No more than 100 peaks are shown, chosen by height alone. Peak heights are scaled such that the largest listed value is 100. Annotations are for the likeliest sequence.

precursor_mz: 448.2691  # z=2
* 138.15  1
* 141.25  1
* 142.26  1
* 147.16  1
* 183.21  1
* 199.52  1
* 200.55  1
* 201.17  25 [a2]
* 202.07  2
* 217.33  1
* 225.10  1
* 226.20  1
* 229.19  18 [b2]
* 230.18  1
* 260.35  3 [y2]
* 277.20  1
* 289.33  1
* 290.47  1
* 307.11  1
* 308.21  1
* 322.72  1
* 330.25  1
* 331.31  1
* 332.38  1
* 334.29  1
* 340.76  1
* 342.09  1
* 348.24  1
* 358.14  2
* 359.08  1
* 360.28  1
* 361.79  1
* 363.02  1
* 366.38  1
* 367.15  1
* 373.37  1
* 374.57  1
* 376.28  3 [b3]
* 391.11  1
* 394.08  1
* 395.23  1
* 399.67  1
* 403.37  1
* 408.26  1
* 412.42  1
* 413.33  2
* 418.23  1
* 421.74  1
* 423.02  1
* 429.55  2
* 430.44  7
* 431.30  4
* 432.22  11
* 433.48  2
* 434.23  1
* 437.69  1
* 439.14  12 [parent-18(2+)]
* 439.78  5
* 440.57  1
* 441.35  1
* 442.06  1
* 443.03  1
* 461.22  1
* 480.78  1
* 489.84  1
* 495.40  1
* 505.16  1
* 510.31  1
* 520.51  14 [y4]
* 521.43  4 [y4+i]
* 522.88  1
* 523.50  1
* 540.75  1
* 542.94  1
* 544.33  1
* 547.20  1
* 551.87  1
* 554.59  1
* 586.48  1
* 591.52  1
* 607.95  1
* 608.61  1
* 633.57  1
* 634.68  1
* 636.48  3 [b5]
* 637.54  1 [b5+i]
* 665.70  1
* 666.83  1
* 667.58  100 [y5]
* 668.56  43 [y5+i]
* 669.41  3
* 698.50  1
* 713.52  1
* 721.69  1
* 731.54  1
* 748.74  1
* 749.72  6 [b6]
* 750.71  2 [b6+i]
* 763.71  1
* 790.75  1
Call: DLFFLLK (confident, 99%)
Modified residues: none
Theoretical neutral mass: 894.5215 Da
Precursor mass error: +2.4 ppm
Matched intensity: 74%
Cleavages seen: 4 of 6

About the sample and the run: Origin (species): Selaginella moellendorffii. Experimental condition: run type: fraction series; material: green tissue; extract: native protein extract, size exclusion chromatography; fraction: SEC fraction 20. The enzyme used for digestion was trypsin. These spectra were measured on Orbitrap Fusion Lumos. Fragments were measured at unit resolution, so match them within 0.5 m/z.